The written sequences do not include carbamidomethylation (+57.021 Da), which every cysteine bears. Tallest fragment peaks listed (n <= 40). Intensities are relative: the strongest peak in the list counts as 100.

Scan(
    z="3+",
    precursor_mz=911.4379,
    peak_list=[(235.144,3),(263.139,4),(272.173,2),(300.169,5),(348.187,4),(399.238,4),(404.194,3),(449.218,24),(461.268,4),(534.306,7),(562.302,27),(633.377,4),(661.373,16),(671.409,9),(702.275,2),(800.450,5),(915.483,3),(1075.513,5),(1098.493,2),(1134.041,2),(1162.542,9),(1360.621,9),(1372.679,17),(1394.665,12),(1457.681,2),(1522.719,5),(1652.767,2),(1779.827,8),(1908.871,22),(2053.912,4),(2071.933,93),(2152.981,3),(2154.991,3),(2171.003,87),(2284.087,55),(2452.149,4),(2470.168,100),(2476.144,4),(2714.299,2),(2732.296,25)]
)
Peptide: YVWLVYEQEQPLSCDEPILSNK and a sodium ion in place of a proton (+21.982 Da), position not fixed by the fragments
Reliability: 90%
Other possibilities: none found
Precursor neutral mass: 2731.292 Da
Fragment matches: 235.14 -> a2, 263.14 -> b2, 300.17 -> WL internal, 348.19 -> y3, 399.24 -> VWL internal, 449.22 -> b3, 461.27 -> y4, 534.31 -> a4, 562.30 -> b4, 633.38 -> a5, 661.37 -> b5, 671.41 -> y6, 702.28 -> PLSCDE internal, 800.45 -> y7, 915.48 -> y8, 1075.51 -> y9, 1134.04 -> y19-NH3++, 1162.54 -> y10, 1360.62 -> b10, 1372.68 -> y12, 1457.68 -> b11, 1779.83 -> y15, 1908.87 -> y16, 2053.91 -> y17-H2O, 2071.93 -> y17, 2152.98 -> y18-H2O, 2171.00 -> y18, 2284.09 -> y19, 2452.15 -> y20-H2O, 2470.17 -> y20, 2732.30 -> parent

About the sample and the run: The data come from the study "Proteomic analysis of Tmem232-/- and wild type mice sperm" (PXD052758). Material from Mus musculus was analysed. The study asks how loss of the transmembrane protein TMEM232 causes immotile, malformed sperm and male infertility in mice. Sperm from caudal epididymides of three Tmem232 knockout and three wild-type adult mice were compared by TMT-labelled quantitative proteomics. The sample: material: sperm from caudal epididymis; time: 8 weeks old; multiplexed genotypes: Tmem232 knockout and wild type. The peptides come from proteins digested with trypsin. The instrument in this experiment was timsTOF Pro. Where isotope peaks gave a fragment's charge, it was converted to its singly charged m/z.